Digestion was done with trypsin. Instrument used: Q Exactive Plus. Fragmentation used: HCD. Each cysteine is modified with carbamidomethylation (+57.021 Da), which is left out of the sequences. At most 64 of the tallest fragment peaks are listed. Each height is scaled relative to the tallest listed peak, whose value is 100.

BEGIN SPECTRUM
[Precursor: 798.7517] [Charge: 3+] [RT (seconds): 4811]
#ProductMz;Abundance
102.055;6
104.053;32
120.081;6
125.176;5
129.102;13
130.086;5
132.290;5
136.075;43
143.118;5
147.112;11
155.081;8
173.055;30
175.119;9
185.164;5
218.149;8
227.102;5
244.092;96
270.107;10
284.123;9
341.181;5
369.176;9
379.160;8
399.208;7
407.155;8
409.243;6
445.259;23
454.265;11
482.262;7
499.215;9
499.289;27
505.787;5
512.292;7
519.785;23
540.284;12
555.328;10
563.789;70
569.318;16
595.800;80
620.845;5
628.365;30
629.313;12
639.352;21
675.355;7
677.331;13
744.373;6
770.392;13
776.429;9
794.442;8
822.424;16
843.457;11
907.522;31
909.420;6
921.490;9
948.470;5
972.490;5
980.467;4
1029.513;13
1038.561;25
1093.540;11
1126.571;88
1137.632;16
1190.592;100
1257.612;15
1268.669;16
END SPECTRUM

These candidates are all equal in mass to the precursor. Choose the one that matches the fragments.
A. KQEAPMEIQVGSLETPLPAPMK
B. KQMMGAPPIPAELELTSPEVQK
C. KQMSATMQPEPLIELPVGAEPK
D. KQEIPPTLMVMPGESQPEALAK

The answer is D. Matches among the b and y ions: 2 for A, 1 for B, 1 for C and 19 for D.

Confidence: 99%
Assigned peaks: Imm-E 102.055, Imm-M 104.053, b2-H2O^2 120.081, y1-H2O 129.102, y1-NH3 130.086, y1 147.112, internal PG 155.081, y2 218.149, internal PE 227.102, internal PGE 284.123, b3-NH3 369.176, internal IPPT 409.243, b8-H2O^2 445.259, b8^2 454.265, b4-NH3 482.262, internal PGESQ 499.215, b4 499.289, b9^2 519.785, internal PPTLM 540.284, y11^2 563.789, b10^2 569.318, y6 628.365, y12^2 629.313, internal PPTLMV 639.352, b7-H2O 776.429, b7 794.442, y8 843.457, b8 907.522, y9 972.490, y10 1029.513, b9 1038.561, y11 1126.571, b10 1137.632, y12 1257.612, b11 1268.669